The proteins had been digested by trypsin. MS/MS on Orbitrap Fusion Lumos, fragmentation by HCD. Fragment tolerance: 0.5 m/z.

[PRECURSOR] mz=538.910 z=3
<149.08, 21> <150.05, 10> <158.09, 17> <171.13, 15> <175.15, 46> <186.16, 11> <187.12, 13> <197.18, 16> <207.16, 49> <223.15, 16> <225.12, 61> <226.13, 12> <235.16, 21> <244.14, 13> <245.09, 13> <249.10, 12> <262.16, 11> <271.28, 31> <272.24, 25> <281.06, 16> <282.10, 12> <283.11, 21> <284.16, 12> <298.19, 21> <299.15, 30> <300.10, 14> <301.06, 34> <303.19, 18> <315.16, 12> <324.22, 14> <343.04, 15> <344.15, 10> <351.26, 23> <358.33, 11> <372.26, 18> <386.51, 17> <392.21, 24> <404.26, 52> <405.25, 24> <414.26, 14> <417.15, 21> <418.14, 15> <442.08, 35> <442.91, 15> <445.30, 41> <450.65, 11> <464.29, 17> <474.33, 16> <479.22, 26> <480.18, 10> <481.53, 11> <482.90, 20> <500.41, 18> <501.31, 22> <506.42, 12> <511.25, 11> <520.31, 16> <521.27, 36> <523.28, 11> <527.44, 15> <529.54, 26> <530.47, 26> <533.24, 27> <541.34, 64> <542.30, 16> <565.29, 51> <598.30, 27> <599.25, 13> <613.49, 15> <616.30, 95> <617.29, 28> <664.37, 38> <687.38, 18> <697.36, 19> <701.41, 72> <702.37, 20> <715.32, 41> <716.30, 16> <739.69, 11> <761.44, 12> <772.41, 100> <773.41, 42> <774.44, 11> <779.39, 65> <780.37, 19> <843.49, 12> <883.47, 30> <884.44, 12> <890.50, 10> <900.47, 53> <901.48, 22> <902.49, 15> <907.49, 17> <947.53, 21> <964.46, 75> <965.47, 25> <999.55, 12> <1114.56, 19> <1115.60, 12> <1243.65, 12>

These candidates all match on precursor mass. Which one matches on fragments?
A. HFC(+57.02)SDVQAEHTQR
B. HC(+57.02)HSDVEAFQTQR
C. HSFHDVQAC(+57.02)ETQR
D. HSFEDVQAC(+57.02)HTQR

Choose D, HSFEDVQAC(+57.02)HTQR.

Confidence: 99%
Explained peaks: 175.15 y1, 303.19 y2, 404.26 y3, 541.34 y4, 271.28 y4^2+, 701.41 y5, 772.41 y6, 900.47 y7, 301.06 y7^3+, 999.55 y8, 500.41 y8^2+, 1114.56 y9, 1243.65 y10, 225.12 b2, 372.26 b3, 501.31 b4, 616.30 b5, 715.32 b6, 358.33 b6^2+, 843.49 b7, 523.28 y4-H2O, 207.16 b2-H2O, 598.30 b5-H2O, 697.36 b6-H2O, 197.18 a2, 533.24 parent-H2O^3+, 542.30 y4 isotope, 599.25 b5-H2O isotope, 617.29 b5 isotope, 702.37 y5 isotope, 716.30 b6 isotope, 773.41 y6 isotope, 901.48 y7 isotope, 1115.60 y9 isotope